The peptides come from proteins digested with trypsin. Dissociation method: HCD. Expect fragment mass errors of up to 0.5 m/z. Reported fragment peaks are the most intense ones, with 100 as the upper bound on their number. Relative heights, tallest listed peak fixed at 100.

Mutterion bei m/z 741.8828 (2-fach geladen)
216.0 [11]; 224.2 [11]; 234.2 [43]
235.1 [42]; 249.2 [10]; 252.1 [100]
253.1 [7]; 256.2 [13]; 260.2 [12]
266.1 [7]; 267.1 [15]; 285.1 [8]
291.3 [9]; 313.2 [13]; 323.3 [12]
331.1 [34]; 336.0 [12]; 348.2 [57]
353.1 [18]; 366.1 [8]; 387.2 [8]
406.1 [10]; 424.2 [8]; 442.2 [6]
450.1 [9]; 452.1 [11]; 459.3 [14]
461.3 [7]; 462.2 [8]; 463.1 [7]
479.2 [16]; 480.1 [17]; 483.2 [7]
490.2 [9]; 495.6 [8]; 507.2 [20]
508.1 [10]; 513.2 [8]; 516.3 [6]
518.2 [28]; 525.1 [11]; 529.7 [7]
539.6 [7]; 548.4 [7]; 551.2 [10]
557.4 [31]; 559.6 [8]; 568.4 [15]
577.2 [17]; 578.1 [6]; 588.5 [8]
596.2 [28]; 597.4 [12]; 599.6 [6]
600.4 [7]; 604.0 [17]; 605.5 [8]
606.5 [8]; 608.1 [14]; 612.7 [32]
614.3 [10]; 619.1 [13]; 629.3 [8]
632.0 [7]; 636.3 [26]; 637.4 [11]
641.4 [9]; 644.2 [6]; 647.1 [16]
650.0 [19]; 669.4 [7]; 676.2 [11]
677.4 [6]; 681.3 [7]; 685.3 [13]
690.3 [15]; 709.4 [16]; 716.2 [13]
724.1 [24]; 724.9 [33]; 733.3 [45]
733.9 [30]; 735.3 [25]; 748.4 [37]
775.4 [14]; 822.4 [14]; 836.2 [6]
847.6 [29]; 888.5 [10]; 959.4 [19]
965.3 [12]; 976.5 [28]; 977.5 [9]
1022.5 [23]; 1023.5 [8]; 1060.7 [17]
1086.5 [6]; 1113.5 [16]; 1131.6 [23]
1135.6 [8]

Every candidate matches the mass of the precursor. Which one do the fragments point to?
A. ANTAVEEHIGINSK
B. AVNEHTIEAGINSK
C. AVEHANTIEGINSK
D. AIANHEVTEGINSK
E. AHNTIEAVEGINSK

Choose D, AIANHEVTEGINSK. Compare the matched b and y ions: 9 for A, 12 for B, 12 for C, 23 for D and 14 for E.

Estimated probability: 99%
Assigned peaks: 234.2 [y2+], 256.2 [b3+], 348.2 [y3+], 353.1 [b4-NH3+], 424.2 [y8++], 461.3 [y4+], 479.2 [a5+], 483.2 [b9++], 490.2 [b5-NH3+], 507.2 [b5+], 518.2 [y5+], 557.4 [y10++], 614.3 [y11++], 629.3 [y6-H2O+], 636.3 [b6+], 637.4 [b6+ isotope], 650.0 [y12++], 733.3 [p-H2O++], 748.4 [y7+], 847.6 [y8+], 959.4 [y9-NH3+], 976.5 [y9+], 977.5 [y9+ isotope], 1022.5 [b10+], 1023.5 [b10+ isotope], 1113.5 [y10+], 1135.6 [b11+]